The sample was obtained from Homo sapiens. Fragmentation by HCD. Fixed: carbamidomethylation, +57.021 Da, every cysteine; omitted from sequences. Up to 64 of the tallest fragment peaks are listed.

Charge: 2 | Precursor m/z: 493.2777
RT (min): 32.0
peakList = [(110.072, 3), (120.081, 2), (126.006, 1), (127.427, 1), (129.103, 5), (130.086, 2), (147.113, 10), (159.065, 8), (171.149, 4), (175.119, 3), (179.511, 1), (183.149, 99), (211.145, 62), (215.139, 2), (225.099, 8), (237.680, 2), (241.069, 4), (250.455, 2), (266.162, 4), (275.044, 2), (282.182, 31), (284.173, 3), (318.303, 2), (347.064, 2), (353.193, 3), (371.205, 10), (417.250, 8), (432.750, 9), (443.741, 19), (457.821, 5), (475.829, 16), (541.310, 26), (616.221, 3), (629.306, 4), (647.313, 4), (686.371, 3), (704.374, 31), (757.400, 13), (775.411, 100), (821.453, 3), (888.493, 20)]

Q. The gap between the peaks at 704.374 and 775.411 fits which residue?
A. Observed 71.037, residue mass 71.037, matched to alanine (A).

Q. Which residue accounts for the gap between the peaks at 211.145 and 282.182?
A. Measured gap 71.037 versus residue mass 71.037: a match to alanine (A).

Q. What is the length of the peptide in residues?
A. It contains 9 residues.

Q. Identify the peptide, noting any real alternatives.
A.
1. PLAYGISHK (prob. 99%)

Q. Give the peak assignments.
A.
  110.072 H immonium
  129.103 y1-H2O+
  130.086 y1-NH3+
  147.113 y1+
  183.149 a2+
  211.145 b2+
  225.099 internal SH
  266.162 y2-H2O+
  282.182 b3+
  284.173 y2+
  353.193 y3-H2O+
  371.205 y3+
  541.310 y5+
  704.374 y6+
  757.400 y7-H2O+
  775.411 y7+
  888.493 y8+

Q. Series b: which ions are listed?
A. b2 and b3.

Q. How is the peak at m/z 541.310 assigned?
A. At m/z 541.310 the ion is y5+, which denotes the last 5 residues (GISHK), charge 1+.

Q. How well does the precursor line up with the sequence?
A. The m/z calculates to 493.2769, so the error is +1.6 ppm.

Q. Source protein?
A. Activating signal cointegrator 1 complex subunit 3 (ASCC3, Q8N3C0), residues 930 to 938.